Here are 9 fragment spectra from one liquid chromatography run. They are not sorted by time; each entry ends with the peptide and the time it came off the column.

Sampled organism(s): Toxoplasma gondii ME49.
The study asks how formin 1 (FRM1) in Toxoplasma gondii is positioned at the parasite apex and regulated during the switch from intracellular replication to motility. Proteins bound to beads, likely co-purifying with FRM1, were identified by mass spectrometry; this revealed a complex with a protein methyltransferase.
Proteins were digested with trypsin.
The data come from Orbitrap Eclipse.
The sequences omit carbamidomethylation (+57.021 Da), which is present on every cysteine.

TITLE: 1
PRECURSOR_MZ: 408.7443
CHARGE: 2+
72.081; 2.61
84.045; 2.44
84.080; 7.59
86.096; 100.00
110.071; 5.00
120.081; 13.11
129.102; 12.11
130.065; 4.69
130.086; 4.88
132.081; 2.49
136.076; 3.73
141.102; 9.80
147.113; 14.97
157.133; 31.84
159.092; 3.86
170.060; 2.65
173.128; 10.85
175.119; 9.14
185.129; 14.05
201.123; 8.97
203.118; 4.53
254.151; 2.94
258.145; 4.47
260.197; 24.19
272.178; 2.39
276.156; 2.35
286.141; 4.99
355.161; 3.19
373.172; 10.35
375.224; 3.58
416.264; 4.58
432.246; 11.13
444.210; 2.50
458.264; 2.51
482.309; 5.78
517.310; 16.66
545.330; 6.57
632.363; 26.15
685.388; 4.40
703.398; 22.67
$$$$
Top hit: LASLGDLK
How sure: 99%
Identified fragments: 147.113 y1 | 260.197 y2 | 375.224 y3 | 432.246 y4 | 545.330 y5 | 632.363 y6 | 703.398 y7 | 185.129 b2 | 129.102 y1-18 | 130.086 y1-17 | 685.388 y7-18 | 254.151 b3-18 | 157.133 a2 | 173.128 int. SL-28 | 201.123 int. SL | 258.145 int. SLG | 286.141 int. LGD | 373.172 int. SLGD | 84.080 immonium K-17 | 86.096 immonium L/I
Recorded at 42.8 min

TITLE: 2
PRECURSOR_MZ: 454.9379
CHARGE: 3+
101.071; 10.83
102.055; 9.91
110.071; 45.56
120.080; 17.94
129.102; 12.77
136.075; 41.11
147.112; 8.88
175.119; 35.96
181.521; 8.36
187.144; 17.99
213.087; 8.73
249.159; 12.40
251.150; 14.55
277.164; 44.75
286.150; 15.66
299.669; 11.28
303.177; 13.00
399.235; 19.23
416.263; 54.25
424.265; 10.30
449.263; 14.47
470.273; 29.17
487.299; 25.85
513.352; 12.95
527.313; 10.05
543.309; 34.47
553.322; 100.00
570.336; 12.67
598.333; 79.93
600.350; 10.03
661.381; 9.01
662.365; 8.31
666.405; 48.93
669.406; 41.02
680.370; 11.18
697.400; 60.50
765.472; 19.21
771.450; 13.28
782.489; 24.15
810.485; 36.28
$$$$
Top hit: RLEAQVLHLQR
How sure: 99%
Identified fragments: 175.119 y1 | 303.177 y2 | 416.263 y3 | 553.322 y4 | 277.164 y4(2+) | 666.405 y5 | 765.472 y6 | 399.235 b3 | 470.273 b4 | 598.333 b5 | 299.669 b5(2+) | 697.400 b6 | 810.485 b7 | 286.150 y2-17 | 680.370 b6-17 | 570.336 a5 | 669.406 a6 | 782.489 a7 | 449.263 prec-17(3+) | 251.150 int. LH | 101.071 immonium Q | 102.055 immonium E | 110.071 immonium H
Recorded at 33.8 min

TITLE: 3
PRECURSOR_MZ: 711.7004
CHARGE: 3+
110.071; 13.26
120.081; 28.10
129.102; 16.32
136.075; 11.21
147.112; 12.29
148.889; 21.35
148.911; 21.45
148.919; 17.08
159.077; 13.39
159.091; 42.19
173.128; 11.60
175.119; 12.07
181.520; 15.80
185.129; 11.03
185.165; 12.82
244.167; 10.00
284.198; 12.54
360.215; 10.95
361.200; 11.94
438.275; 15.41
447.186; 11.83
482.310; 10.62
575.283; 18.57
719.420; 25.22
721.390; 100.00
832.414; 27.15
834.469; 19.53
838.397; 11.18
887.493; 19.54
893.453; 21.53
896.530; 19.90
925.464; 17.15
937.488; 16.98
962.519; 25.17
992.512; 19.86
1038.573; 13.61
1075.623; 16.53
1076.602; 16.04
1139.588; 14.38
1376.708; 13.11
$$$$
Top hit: LGLWSAEDGELQLPGEYKK
How sure: 99%
Identified fragments: 147.112 y1 | 438.275 y3 | 721.390 y6 | 361.200 y6(2+) | 834.469 y7 | 962.519 y8 | 1075.623 y9 | 1376.708 y12 | 832.414 y15(2+) | 925.464 y16(2+) | 284.198 b3 | 129.102 y1-18 | 159.077 int. SA | 447.186 int. PGEY | 575.283 int. PGEYK | 136.075 immonium Y | 159.091 immonium W
Recorded at 84.8 min

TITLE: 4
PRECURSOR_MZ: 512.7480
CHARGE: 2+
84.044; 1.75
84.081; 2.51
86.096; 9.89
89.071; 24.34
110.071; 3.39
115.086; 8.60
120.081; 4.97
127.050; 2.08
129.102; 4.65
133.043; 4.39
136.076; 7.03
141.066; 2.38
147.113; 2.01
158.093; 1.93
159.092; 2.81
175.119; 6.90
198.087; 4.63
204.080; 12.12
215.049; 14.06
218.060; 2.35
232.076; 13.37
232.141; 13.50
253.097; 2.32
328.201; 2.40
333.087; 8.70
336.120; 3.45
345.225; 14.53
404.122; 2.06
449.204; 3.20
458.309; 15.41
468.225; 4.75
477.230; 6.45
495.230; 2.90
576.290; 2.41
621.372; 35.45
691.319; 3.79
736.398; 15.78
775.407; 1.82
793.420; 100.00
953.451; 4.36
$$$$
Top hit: ACGDYLLGR
How sure: 99%
Identified fragments: 175.119 y1 | 232.141 y2 | 345.225 y3 | 458.309 y4 | 621.372 y5 | 736.398 y6 | 793.420 y7 | 953.451 y8 | 477.230 y8(2+) | 232.076 b2 | 404.122 b4 | 158.093 y1-17 | 328.201 y3-17 | 775.407 y7-18 | 468.225 y8-18(2+) | 204.080 a2 | 218.060 int. CG | 333.087 int. CGD | 336.120 int. GDY | 449.204 int. GDYL | 86.096 immonium L/I | 133.043 immonium C(cam) | 136.076 immonium Y
Recorded at 41.3 min

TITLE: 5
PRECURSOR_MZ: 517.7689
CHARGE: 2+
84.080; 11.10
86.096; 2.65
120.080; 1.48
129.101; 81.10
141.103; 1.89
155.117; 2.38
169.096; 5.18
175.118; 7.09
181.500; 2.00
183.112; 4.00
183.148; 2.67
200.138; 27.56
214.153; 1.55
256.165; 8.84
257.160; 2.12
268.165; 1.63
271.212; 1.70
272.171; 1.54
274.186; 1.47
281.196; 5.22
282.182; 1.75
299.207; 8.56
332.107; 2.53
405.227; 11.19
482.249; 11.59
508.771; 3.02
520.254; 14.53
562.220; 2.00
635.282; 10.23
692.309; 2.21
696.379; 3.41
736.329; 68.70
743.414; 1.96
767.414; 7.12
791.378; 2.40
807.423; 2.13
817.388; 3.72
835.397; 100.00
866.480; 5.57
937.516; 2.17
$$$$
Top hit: AKVTDDMVR
How sure: 99%
Identified fragments: 175.118 y1 | 274.186 y2 | 405.227 y3 | 520.254 y4 | 635.282 y5 | 736.329 y6 | 835.397 y7 | 482.249 y8(2+) | 200.138 b2 | 299.207 b3 | 257.160 y2-17 | 817.388 y7-18 | 183.112 b2-17 | 281.196 b3-18 | 282.182 b3-17 | 271.212 a3 | 332.107 int. TDD | 84.080 immonium K-17
Recorded at 16.2 min

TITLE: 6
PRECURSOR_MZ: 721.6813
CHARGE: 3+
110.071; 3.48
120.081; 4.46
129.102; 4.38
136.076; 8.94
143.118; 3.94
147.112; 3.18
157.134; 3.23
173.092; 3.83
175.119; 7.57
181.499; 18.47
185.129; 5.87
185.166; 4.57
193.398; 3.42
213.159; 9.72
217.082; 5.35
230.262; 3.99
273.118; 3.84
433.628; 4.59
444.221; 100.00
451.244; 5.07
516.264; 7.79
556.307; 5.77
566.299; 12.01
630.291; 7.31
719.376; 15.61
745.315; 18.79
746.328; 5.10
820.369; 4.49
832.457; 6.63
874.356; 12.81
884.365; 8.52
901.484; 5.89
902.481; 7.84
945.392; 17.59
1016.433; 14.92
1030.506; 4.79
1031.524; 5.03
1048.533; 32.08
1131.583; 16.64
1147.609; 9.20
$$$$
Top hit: KIQDAYLSEVAAEDADPGDR
How sure: 99%
Identified fragments: 175.119 y1 | 444.221 y4 | 630.291 y6 | 745.315 y7 | 874.356 y8 | 945.392 y9 | 1016.433 y10 | 556.307 b5 | 719.376 b6 | 832.457 b7 | 1048.533 b9 | 1147.609 b10 | 273.118 y2-17 | 901.484 b8-18 | 451.244 b8-18(2+) | 516.264 b9-17(2+) | 217.082 int. SE | 136.076 immonium Y
Recorded at 63.2 min

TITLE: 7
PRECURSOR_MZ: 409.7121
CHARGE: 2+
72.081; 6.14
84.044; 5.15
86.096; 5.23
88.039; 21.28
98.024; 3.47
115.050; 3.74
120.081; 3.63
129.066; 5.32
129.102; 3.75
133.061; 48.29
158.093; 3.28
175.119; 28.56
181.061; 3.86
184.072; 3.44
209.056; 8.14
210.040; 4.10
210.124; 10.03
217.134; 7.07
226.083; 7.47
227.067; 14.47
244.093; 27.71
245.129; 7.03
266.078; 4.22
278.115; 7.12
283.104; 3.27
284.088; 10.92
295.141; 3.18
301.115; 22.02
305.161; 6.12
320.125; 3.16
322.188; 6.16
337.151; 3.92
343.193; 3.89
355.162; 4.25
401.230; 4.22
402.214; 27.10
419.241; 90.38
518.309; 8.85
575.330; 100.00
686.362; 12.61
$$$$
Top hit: DQGVPFR
How sure: 99%
Identified fragments: 175.119 y1 | 322.188 y2 | 419.241 y3 | 518.309 y4 | 575.330 y5 | 244.093 b2 | 301.115 b3 | 158.093 y1-17 | 305.161 y2-17 | 401.230 y3-18 | 402.214 y3-17 | 686.362 y6-17 | 226.083 b2-18 | 227.067 b2-17 | 283.104 b3-18 | 284.088 b3-17 | 88.039 a1 | 217.134 int. PF-28 | 245.129 int. PF | 72.081 immonium V | 84.044 immonium Q-17 | 120.081 immonium F
Recorded at 30.9 min

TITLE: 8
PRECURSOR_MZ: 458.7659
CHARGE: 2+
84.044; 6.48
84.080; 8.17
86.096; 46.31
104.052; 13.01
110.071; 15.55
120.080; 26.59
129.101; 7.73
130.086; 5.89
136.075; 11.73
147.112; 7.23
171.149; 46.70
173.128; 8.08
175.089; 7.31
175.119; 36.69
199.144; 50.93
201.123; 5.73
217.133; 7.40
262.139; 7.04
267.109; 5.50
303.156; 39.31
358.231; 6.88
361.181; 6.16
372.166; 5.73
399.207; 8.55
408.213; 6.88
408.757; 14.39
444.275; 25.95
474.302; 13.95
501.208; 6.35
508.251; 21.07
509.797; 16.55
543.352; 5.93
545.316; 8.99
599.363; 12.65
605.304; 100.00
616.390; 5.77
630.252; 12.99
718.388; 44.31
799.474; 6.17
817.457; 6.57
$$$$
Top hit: VVLPFADR
How sure: 99%
Identified fragments: 175.119 y1 | 361.181 y3 | 508.251 y4 | 605.304 y5 | 303.156 y5(2+) | 718.388 y6 | 817.457 y7 | 199.144 b2 | 171.149 a2 | 86.096 immonium L/I | 120.080 immonium F
Recorded at 62.4 min

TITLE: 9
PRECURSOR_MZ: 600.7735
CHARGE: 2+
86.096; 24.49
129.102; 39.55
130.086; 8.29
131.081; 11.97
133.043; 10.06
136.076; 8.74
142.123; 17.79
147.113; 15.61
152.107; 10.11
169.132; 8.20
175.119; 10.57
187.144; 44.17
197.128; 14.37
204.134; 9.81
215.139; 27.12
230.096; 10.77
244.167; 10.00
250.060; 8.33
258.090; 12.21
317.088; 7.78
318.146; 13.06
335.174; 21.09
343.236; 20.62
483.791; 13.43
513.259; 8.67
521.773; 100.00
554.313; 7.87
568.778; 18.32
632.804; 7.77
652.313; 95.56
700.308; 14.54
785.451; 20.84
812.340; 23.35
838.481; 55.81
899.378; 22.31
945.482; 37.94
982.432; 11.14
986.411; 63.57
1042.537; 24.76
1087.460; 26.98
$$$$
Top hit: LTSSCPGYMGK
How sure: 99%
Identified fragments: 147.113 y1 | 204.134 y2 | 335.174 y3 | 652.313 y6 | 812.340 y7 | 899.378 y8 | 986.411 y9 | 1087.460 y10 | 215.139 b2 | 129.102 y1-18 | 130.086 y1-17 | 318.146 y3-17 | 197.128 b2-18 | 187.144 a2 | 230.096 int. CP-28 | 258.090 int. CP | 86.096 immonium L/I | 133.043 immonium C(cam) | 136.076 immonium Y
Recorded at 21.9 min